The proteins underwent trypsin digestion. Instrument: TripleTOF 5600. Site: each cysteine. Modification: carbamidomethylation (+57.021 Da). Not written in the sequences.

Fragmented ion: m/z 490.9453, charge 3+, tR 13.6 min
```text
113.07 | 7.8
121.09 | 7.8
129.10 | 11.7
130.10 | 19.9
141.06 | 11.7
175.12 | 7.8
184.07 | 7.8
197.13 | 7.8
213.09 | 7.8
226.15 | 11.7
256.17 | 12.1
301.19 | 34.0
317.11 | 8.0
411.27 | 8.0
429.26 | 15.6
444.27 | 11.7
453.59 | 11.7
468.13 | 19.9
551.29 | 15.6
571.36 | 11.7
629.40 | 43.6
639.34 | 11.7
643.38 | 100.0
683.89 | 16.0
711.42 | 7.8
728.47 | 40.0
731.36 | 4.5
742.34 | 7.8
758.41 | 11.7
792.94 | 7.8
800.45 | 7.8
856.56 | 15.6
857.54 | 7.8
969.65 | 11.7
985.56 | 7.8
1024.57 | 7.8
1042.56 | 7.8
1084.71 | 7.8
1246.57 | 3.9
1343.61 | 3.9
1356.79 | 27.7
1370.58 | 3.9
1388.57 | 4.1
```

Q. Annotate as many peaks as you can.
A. 643.38 [y_13²⁺], 629.40 [y_6], 728.47 [y_7], 301.19 [y_3], 1356.79 [y_14], 856.56 [y_8], 571.36 [y_11²⁺], 969.65 [y_9], 411.27 [y_4-H2O], 1042.56 [b_11]

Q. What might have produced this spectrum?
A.
#1 NAGSGDLKVTVKGPK | almost certain